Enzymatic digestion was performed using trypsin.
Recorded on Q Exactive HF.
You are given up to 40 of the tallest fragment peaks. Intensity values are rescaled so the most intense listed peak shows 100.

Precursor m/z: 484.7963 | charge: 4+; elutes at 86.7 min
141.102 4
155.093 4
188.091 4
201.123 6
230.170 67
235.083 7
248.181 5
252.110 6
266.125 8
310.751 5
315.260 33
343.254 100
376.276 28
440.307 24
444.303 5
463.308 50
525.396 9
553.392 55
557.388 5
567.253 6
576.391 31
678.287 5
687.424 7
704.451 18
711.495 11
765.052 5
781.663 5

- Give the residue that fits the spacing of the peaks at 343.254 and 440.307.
  Subtraction gives 97.053, which matches the residue mass of proline (P) (97.053).

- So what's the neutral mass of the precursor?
  Mass (neutral) 1935.156 Da, computed as (m/z − 1.00728) × 4.

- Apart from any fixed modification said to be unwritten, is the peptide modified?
  Yes. Reportable: a TMT 6/10/11-plex tag on the N-terminus and a TMT 6/10/11-plex tag on K13.

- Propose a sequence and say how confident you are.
  [TMT6plex]-IPLLSDLNHQISK[TMT6plex] (prob. 99%)

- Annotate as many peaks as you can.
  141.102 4 ?
155.093 4 ?
188.091 4 ?
201.123 6 int. LS
230.170 67 tag ion
235.083 7 ?
248.181 5 ?
252.110 6 int. NH
266.125 8 int. HQ
310.751 5 ?
315.260 33 a1
343.254 100 b1
376.276 28 y1
440.307 24 b2
444.303 5 ?
463.308 50 y2
525.396 9 a3
553.392 55 b3
557.388 5 ?
567.253 6 ?
576.391 31 y3
678.287 5 ?
687.424 7 y4-NH3
704.451 18 y4
711.495 11 ?
765.052 5 ?
781.663 5 ?